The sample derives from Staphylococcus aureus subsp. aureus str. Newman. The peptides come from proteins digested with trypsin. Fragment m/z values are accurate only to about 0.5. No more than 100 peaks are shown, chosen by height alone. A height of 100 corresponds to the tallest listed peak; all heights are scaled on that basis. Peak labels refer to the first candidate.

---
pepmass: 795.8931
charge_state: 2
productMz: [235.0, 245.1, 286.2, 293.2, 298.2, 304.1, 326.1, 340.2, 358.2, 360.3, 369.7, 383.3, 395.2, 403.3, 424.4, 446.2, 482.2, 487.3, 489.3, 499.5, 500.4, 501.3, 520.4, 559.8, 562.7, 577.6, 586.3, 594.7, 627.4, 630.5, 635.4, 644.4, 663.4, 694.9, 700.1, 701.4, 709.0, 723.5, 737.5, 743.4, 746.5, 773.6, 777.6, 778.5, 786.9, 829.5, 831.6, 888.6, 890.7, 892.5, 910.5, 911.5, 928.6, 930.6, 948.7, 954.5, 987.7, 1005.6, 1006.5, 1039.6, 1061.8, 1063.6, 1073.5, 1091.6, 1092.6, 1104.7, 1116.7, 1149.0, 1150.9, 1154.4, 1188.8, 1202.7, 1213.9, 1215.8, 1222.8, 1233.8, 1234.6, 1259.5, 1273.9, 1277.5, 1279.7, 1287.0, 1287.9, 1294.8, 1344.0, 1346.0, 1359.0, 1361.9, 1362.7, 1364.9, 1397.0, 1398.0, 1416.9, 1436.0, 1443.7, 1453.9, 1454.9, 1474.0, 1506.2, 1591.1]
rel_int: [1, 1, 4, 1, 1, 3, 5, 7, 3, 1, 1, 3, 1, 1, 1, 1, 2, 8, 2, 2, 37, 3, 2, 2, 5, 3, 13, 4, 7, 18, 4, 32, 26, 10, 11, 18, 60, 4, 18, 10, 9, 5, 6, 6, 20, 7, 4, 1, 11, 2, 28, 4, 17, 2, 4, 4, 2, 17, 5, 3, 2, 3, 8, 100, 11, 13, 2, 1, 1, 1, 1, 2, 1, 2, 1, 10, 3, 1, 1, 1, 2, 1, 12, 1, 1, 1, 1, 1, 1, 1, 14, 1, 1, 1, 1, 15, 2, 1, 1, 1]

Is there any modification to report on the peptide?
None.

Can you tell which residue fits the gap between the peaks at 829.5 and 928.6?
Gap of 99.1 observed, consistent with residue mass 99.1 for valine (V).

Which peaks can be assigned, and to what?
304.1 (y3 +EGV) | 403.3 (y4 +V) | 500.4 (y5 +P) | 663.4 (y6 +Y) | 890.7 (y8 +KV) | 1005.6 (y9 +D) | 1104.7 (y10 +V) | 1233.8 (y11 +E) | 1397.0 (y12 +Y) | 1453.9 (y13 +G) | 358.2 (b3 +HGY) | 487.3 (b4 +E) | 586.3 (b5 +V) | 701.4 (b6 +D) | 829.5 (b7 +K) | 928.6 (b8 +V) | 1091.6 (b9 +Y) | 1287.9 (b11 +PV) | 644.4 (b11(2+)) | 709.0 (b12(2+) +E) | 737.5 (b13(2+) +G) | 286.2 (y3-H2O) | 340.2 (b3-H2O) | 910.5 (b8-H2O) | 1073.5 (b9-H2O) | 700.1 (b12-H2O(2+)) | 1063.6 (a9) | 786.9 (precursor-H2O(2+)) | 501.3 (y5 isotope) | 1006.5 (y9 isotope) | 1092.6 (b9 isotope) | 1398.0 (y12 isotope) | 1454.9 (y13 isotope)

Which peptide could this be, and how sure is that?
HGYEVDKVYPVEGV
P(correct): 99%

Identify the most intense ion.
m/z 1091.6 corresponds to b9, i.e. the first 9 residues (HGYEVDKVY), charge 1+.

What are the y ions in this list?
y3, y4, y5, y6, y8, y9, y10, y11, y12 and y13.